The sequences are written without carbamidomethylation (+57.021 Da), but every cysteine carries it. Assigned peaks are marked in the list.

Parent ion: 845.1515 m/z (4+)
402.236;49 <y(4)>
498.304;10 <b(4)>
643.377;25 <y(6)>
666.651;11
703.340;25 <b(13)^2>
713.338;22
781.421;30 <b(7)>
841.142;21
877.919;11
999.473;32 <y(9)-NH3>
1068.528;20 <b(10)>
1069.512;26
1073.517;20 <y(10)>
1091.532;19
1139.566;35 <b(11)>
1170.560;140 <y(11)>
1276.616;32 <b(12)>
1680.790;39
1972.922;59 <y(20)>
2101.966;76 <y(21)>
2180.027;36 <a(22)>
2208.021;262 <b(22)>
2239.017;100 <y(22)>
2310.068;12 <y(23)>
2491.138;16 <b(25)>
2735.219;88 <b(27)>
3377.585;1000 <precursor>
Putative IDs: {"LLRDPADASEAHESSSRGEAGAPGEEDIQGPTK": "probable, 90%"}
Modifications: none
Formula: C138H221N43O56
Calculated mass: 3376.5767 Da
Precursor mass error: +0.0 ppm
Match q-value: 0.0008
Protein match: Secretogranin-1 (CHGB, P05060)
Protein positions: 85-117
Organism: Homo sapiens
Observed mass: 3376.577 Da
Order taken from the database: L1-D4, P5-D7, A8-E10, S14-A22, G24-E25, E26-D27, I28-Q29, G30-K33

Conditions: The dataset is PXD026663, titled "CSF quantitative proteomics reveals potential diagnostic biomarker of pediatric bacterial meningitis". In terms of species, the sample is from Homo sapiens. The sample: material: cerebrospinal fluid. The proteins underwent trypsin digestion. Instrument used: Q Exactive. Where isotope peaks gave a fragment's charge, it was converted to its singly charged m/z.